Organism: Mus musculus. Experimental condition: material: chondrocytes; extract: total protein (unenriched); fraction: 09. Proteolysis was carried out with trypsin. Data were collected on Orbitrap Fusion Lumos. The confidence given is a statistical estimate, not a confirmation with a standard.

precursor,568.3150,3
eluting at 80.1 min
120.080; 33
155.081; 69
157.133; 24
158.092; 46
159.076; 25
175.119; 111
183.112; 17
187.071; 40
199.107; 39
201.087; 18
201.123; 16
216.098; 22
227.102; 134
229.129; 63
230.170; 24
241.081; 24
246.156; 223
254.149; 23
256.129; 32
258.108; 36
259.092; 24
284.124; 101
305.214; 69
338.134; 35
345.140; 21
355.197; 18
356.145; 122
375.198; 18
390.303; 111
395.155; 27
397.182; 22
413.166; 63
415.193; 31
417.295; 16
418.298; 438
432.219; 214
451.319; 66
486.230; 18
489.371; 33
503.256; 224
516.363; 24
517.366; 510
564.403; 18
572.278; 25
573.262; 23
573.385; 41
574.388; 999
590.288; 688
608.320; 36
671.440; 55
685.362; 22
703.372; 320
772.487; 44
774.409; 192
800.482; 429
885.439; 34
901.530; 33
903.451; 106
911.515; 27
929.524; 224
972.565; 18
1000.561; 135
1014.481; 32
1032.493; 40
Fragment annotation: 155.08 [GP internal], 158.09 [y1-NH3], 159.08 [SA internal], 175.12 [y1], 183.11 [LS-H2O internal], 187.07 [GE internal], 199.11 [PE-CO internal], 201.09 [EA internal], 201.12 [LS internal], 216.10 [SAG internal], 227.10 [PE internal], 229.13 [y2-NH3], 241.08 [EE-H2O internal], 246.16 [y2], 254.15 [VGP internal], 258.11 [AGE internal], 259.09 [EE internal], 284.12 [GPE internal], 305.21 [intact tag], 338.13 [PEE-H2O internal], 345.14 [SAGE internal], 356.15 [PEE internal], 375.20 [y3], 390.30 [a1], 413.17 [GPEE internal], 415.19 [y4-NH3], 418.30 [b1], 432.22 [y4], 486.23 [y5-NH3], 489.37 [a2], 503.26 [y5], 517.37 [b2], 572.28 [y6-H2O], 573.26 [y6-NH3], 574.39 [b3], 590.29 [y6], 671.44 [b4], 685.36 [y7-H2O], 703.37 [y7], 772.49 [a5], 774.41 [y8], 800.48 [b5], 885.44 [y9-H2O], 901.53 [a6], 903.45 [y9], 911.52 [b6-H2O], 929.52 [b6], 972.57 [a7], 1000.56 [b7], 1014.48 [y10-H2O], 1032.49 [y10]
Peptide matches:
1. [TMTpro]-LVGPEEALSAGEAR | confident
Mods: a TMTpro tag on the N-terminus; Chemical formula: C67[13C]7H124N18[15N]2O25; Calculated monoisotopic mass: 1701.9222 Da; Bonds covered: 13 of 13; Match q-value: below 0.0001; Protein's organism: Mus musculus